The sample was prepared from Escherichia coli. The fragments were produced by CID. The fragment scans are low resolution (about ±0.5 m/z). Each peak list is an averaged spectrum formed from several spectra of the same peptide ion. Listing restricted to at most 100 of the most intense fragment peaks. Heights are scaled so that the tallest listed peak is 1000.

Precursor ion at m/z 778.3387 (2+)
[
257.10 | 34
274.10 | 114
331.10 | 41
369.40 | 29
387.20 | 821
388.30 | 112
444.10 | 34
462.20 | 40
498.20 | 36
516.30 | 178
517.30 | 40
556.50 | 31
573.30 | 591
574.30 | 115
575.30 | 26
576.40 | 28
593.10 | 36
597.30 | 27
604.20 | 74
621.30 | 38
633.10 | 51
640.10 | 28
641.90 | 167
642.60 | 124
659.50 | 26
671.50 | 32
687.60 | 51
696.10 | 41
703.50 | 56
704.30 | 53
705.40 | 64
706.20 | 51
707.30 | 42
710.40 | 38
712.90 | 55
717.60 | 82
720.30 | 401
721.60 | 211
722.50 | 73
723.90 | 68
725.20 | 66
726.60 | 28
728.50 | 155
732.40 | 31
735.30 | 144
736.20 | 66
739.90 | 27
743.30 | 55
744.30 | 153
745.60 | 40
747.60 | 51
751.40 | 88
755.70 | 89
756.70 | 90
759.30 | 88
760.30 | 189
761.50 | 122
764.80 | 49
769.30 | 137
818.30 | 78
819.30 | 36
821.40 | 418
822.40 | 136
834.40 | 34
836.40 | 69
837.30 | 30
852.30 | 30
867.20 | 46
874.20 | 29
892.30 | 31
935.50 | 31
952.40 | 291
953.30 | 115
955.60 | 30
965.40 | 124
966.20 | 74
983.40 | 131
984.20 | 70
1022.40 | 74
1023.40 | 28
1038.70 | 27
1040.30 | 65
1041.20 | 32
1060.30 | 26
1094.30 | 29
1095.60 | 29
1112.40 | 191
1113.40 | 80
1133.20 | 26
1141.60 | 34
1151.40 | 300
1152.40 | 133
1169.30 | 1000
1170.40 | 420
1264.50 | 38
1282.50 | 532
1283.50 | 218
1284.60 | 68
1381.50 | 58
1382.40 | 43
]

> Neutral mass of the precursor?
That works out to 1554.663 Da: (m/z − 1.00728) × 2.

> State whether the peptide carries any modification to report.
Yes, specifically carbamidomethylation on C2 and carbamidomethylation on C5.

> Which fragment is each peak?
y4 = 516.30, y5 +G = 573.30, y6 +F = 720.30, y7 +T = 821.40, y8 +M = 952.40, y9 +C[Carbamidomethyl] = 1112.40, y11 +LG = 1282.50, y11++ = 641.90, b2 +LC[Carbamidomethyl] = 274.10, b5 +LGC[Carbamidomethyl] = 604.20, b6 +M = 735.30, b7 +T = 836.40, b8 +F = 983.40, b12 = 1381.50, y4-H2O = 498.20, y11-H2O = 1264.50, b7-H2O = 818.30, b8-H2O = 965.40, b9-H2O = 1022.40, y3 or b3 = 387.20, y10-H2O or b10-H2O = 1151.40, y10 or b10 = 1169.30, precursor-H2O++ = 769.30, y4 M+1 = 517.30, y5 M+1 = 574.30, b6 M+1 = 736.20, b7-H2O M+1 = 819.30, y7 M+1 = 822.40, b7 M+1 = 837.30, y8 M+1 = 953.30, b9-H2O M+1 = 1023.40, y9 M+1 = 1113.40, y11 M+1 = 1283.50, b12 M+1 = 1382.40

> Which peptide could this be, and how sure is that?
LC[Carbamidomethyl]LGC[Carbamidomethyl]MTFGEPDR (99%)

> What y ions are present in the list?
y4, y5, y6, y7, y8, y9 and y11.

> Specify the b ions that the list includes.
b2, b5, b6, b7, b8 and b12.

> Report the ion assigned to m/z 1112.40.
Ion y9 is the peak at m/z 1112.40: the last 9 residues (CMTFGEPDR), charge 1+.

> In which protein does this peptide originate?
1-deoxyxylulose-5-phosphate synthase YajO (yajO, P77735), residues 16 to 28.